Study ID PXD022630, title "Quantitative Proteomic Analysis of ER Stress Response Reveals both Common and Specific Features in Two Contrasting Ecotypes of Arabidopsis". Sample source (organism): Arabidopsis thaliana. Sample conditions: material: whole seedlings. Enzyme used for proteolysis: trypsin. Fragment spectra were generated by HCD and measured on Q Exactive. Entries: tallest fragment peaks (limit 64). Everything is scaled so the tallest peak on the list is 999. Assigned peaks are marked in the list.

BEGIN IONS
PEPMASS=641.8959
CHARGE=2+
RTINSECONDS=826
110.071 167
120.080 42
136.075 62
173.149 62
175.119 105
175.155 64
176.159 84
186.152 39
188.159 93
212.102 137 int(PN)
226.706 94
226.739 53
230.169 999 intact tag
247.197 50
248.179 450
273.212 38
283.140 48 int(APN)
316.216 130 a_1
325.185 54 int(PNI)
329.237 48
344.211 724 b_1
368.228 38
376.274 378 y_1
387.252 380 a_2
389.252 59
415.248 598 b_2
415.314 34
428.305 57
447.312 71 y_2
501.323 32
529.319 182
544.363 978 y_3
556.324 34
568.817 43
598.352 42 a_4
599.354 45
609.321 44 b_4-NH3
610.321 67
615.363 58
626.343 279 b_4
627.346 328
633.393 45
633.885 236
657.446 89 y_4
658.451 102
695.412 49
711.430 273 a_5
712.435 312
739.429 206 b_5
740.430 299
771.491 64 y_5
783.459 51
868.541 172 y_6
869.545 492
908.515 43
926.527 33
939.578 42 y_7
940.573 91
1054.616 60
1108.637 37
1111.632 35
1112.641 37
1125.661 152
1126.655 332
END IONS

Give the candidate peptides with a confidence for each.
[TMT6plex]-NAPNIPAK[TMT6plex] (0.99)

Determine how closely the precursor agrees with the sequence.
Taking 641.8978 as the calculated m/z, the error equals -3.0 ppm.

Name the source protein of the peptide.
Malate dehydrogenase [NADP], chloroplastic (At5g58330, Q8H1E2), residues 238 to 245 (other genes whose proteins hold it: 2).

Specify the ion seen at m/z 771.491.
The ion at m/z 771.491 is y_5, corresponding to the last 5 residues (NIPAK), charge 1+.